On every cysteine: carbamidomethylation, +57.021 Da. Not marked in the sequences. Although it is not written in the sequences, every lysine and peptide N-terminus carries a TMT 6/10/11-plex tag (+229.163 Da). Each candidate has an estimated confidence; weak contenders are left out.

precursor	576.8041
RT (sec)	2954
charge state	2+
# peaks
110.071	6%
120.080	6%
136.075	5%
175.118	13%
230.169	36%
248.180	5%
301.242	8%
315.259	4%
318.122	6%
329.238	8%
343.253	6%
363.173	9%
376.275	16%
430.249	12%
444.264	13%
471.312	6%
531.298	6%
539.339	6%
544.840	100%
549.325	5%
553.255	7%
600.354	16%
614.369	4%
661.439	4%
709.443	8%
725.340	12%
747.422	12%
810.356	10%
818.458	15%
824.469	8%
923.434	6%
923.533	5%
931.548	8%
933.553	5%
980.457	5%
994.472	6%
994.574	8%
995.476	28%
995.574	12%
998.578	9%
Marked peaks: 175.118 (y1 +R), 553.255 (y4 +FAC), 810.356 (y6 +QE), 343.253 (b1 +L), 471.312 (b2 +Q), 600.354 (b3 +E), 747.422 (b4 +F), 818.458 (b5 +A), 318.122 (y2-17), 315.259 (a1), 120.080 (immonium F), 230.169 (whole tag)
Top candidate: LQEFACR, high, 99%
PTMs: only the fixed ones | Molecular formula: C47[13C]4H82N13[15N]O14S | Theoretical neutral mass: 1151.5960 Da | Precursor error: -2.1 ppm | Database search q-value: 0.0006 | Residues the ladder does not order: none

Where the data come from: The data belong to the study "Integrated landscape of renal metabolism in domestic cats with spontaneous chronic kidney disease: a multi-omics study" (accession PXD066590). Taxonomy: Felis catus. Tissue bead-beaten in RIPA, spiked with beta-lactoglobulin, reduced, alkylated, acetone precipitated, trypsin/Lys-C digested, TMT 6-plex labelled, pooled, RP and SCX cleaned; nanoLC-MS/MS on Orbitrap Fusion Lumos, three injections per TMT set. Conditions of this sample: material: kidney cortex. Cleaved with trypsin. The instrument used was Orbitrap Fusion Lumos.